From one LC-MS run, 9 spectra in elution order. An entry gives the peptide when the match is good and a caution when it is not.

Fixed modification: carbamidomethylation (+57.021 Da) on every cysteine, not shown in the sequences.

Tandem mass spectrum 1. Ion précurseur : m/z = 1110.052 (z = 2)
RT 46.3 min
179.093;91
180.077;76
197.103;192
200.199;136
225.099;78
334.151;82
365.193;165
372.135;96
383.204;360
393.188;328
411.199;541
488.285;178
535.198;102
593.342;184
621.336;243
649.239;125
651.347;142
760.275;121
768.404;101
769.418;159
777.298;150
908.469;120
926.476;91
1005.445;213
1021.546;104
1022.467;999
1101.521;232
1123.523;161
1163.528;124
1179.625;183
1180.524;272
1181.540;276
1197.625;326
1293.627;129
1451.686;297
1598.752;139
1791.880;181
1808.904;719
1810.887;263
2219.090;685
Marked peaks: y4+ at 488.285, y5+ at 651.347, y8+ at 1022.467, y9+ at 1123.523, y10+ at 1180.524, y11+ at 1293.627, y13+ at 1451.686, y14+ at 1598.752, y16+ at 1808.904, y8-NH3+ at 1005.445, y10-NH3+ at 1163.528, y16-NH3+ at 1791.880, int PCN at 372.135, int PCNY at 535.198, int PCNYN at 649.239, int PCNYNQ at 777.298
Candidates, best first:
#1 SIAHPIFGTIGTPCNYNQVK as its M+2 isotope, probability 90%
Calculated monoisotopic mass: 2216.1048 Da
Order not shown by the fragments: S1-H4, P5-I6, G8-T9, P13-N15, N17-K20

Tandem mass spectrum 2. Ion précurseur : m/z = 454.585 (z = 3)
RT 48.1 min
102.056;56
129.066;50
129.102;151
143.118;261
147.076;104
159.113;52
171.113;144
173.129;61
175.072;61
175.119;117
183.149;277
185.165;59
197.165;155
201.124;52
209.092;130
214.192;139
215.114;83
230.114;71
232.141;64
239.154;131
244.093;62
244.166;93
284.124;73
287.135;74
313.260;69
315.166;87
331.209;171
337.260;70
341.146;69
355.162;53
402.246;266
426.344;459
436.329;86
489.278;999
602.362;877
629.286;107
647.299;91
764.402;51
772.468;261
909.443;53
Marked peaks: y1+ at 175.119, y2+ at 232.141, y3+ at 331.209, y4+ at 402.246, y5+ at 489.278, y6+ at 602.362, y8+ at 772.468, b2+ at 175.072, b7+ at 647.299, y2-NH3+ at 215.114, b3-H2O+ at 244.093, b7-H2O+ at 629.286, a2+ at 147.076, int GI-CO at 143.118, int GI at 171.113, int VT-CO at 173.129, int VT at 201.124, int TQ at 230.114, int TQG at 287.135, int SAVG at 315.166
Candidates, best first:
#1 SSSVTQGIISAVGR, probability 99%
Calculated monoisotopic mass: 1360.7310 Da
Protein match: Do family serine endopeptidase (FUT82_02860, A0A0B7GXS8)
Order not shown by the fragments: S3-Q6

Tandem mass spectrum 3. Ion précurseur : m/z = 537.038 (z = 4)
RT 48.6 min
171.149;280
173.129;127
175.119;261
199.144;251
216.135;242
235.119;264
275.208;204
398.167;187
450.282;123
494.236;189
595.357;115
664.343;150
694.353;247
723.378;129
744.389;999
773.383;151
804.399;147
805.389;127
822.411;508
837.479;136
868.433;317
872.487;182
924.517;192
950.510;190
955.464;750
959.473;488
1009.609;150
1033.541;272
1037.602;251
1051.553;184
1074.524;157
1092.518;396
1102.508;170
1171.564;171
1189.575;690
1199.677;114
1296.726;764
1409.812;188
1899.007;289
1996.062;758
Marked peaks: y1+ at 175.119, y3+ at 450.282, y5+ at 694.353, y6+ at 822.411, y7+ at 959.473, y15+ at 1899.007, y16+ at 1996.062, y6-H2O+ at 804.399, y6-NH3+ at 805.389, int PLRVE at 595.357
Candidates, best first:
#1 FPLRVELESLHQEDFKR as its M+2 isotope, probability 90%
Calculated monoisotopic mass: 2142.1222 Da
Protein match: ATP-dependent protease ATPase subunit HslU (hslU, A0AAE6IT19)
Order not shown by the fragments: L3-L10, E13-D14, F15-K16

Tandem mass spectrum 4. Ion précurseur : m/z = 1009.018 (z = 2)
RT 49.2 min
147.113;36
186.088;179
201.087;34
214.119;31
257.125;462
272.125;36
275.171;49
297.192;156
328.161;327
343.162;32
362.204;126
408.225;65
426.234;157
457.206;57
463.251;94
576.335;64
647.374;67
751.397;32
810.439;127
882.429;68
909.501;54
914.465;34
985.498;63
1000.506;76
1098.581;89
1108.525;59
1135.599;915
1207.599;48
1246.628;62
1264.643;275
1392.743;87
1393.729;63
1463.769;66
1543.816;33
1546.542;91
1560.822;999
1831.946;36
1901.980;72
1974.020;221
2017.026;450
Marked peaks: y1+ at 147.113, y3+ at 275.171, y4+ at 362.204, y5+ at 463.251, y6+ at 576.335, y7+ at 647.374, y8+ at 810.439, y9+ at 909.501, y11+ at 1135.599, y12+ at 1264.643, y13+ at 1392.743, y14+ at 1463.769, y15+ at 1560.822, y18+ at 1831.946, b2+ at 186.088, b3+ at 257.125, b4+ at 328.161, b5+ at 457.206, b9+ at 882.429, b11+ at 1108.525, b12+ at 1207.599, y12-H2O+ at 1246.628, y15-NH3+ at 1543.816, prec-NH3++ at 1000.506, prec+ at 2017.026, int AE at 201.087, int AAA at 214.119, int AAE at 272.125, int PAK at 297.192, int AAAE at 343.162, int EPAK at 426.234
Candidates, best first:
#1 (carb)-AAAAEPAKEPEVYALTSGAK, probability 90%
Calculated monoisotopic mass: 2016.0164 Da
Protein match: Major surface protein (FUT82_13720, A0AAE6IVI7)
Order not shown by the fragments: A1-A2, P10-E11, G18-A19

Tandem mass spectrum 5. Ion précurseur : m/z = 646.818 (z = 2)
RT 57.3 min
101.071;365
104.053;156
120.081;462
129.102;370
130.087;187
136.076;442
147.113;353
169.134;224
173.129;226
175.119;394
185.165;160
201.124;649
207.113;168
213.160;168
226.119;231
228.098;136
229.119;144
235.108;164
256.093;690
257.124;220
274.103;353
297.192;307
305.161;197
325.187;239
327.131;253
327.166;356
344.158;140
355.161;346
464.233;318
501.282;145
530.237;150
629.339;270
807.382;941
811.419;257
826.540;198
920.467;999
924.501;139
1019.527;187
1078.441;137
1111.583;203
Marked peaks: y1+ at 147.113, y3+ at 464.233, y6+ at 807.382, y7+ at 920.467, y8+ at 1019.527, b3+ at 274.103, y1-H2O+ at 129.102, y1-NH3+ at 130.087, b3-H2O+ at 256.093, b4-H2O+ at 355.161, int SQQ at 344.158, int SQQW at 530.237, imm. Q at 101.071, imm. M at 104.053
Candidates, best first:
#1 N(deam)GTVLSQQWMK, probability 98%
Calculated monoisotopic mass: 1291.6231 Da
Order not shown by the fragments: N1-T3, S6-Q8, W9-M10

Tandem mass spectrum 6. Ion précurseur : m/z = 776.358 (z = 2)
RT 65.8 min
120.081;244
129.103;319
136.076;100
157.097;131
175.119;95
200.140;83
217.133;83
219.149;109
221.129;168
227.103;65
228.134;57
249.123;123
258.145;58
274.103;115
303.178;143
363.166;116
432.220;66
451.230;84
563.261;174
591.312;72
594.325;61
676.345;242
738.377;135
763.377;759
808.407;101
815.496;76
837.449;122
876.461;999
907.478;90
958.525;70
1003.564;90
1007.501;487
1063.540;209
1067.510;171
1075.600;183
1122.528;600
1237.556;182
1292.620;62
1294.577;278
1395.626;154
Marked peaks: y1+ at 175.119, y2+ at 303.178, y3+ at 432.220, y4+ at 563.261, y5+ at 676.345, y6+ at 763.377, y7+ at 876.461, y8+ at 1007.501, y9+ at 1122.528, y10+ at 1237.556, y11+ at 1294.577, y12+ at 1395.626, b2+ at 157.097, b3+ at 258.145, a2+ at 129.103, int TGD at 274.103
Candidates, best first:
#1 GVTGDN(deam)MLSLMEQR, probability 98%
Calculated monoisotopic mass: 1550.7069 Da
Order not shown by the fragments: G1-V2

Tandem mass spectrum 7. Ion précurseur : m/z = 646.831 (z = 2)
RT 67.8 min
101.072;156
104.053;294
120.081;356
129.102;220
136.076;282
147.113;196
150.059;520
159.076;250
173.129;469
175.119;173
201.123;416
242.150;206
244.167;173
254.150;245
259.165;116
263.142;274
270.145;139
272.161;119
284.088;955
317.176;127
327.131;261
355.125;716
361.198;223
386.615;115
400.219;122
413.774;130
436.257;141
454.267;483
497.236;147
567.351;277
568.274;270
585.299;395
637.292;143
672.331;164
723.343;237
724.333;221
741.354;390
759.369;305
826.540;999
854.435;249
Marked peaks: y1+ at 150.059, y2+ at 263.142, b2+ at 159.076, b3+ at 272.161, b4+ at 400.219, b6+ at 585.299, b7+ at 672.331, b8+ at 759.369, b3-H2O+ at 254.150, b5-NH3+ at 497.236, b6-NH3+ at 568.274, b8-H2O+ at 741.354, b9-H2O+ at 854.435, a3+ at 244.167, imm. Q at 101.072, imm. M at 104.053
Candidates, best first:
#1 SALQNASSIASLM, probability 99%
Calculated monoisotopic mass: 1291.6442 Da
Protein match: Chaperonin GroEL (groL, A0A0B7GQ81)
Order not shown by the fragments: S1-A2, N5-A6, I9-S11

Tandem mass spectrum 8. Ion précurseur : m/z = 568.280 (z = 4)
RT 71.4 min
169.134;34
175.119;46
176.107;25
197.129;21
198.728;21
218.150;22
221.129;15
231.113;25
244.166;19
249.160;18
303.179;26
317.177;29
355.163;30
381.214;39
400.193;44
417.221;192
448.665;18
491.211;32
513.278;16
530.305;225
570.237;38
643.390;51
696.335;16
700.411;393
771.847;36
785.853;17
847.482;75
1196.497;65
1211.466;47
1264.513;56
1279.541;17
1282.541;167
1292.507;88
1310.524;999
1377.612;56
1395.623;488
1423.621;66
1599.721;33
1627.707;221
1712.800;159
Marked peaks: y1+ at 175.119, y2+ at 303.179, y3+ at 417.221, y4+ at 530.305, y5+ at 643.390, y6+ at 700.411, y7+ at 847.482, b11+ at 1196.497, b13+ at 1423.621, b15+ at 1627.707, y3-NH3+ at 400.193, y4-NH3+ at 513.278, a15+ at 1599.721, int PQE at 355.163
Candidates, best first:
#1 VSVEGPQEFQGNIFGLINQR and a potassium ion in place of a proton (+37.956 Da), position not fixed by the fragments, probability 40%

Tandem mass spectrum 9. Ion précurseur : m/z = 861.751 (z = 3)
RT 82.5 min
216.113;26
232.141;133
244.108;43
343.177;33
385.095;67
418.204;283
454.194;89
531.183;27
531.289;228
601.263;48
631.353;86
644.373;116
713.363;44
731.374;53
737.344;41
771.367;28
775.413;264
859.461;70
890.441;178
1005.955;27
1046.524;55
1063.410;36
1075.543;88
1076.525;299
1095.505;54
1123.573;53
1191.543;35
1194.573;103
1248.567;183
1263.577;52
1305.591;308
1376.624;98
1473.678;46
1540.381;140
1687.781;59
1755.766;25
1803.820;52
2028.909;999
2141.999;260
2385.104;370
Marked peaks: y2+ at 232.141, y6+ at 631.353, y8+ at 859.461, y10+ at 1075.543, y16+ at 1687.781, y19+ at 2028.909, y20+ at 2141.999, y22+ at 2385.104, y19-H2O++ at 1005.955, int GW-CO at 216.113, int GW at 244.108, int VGW at 343.177
Candidates, best first:
#1 VVGWLPEDESAGFVSELDNLTAGR plus a sodium ion in place of a proton (+21.982 Da), site not determined, probability 40%

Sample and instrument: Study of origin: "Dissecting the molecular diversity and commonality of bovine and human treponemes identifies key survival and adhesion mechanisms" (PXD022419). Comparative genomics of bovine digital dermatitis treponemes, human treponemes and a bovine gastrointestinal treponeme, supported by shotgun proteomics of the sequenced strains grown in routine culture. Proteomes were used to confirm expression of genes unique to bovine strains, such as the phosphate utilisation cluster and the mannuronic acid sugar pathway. Peptides were produced with trypsin as the protease. Tandem mass spectra were obtained on Q Exactive.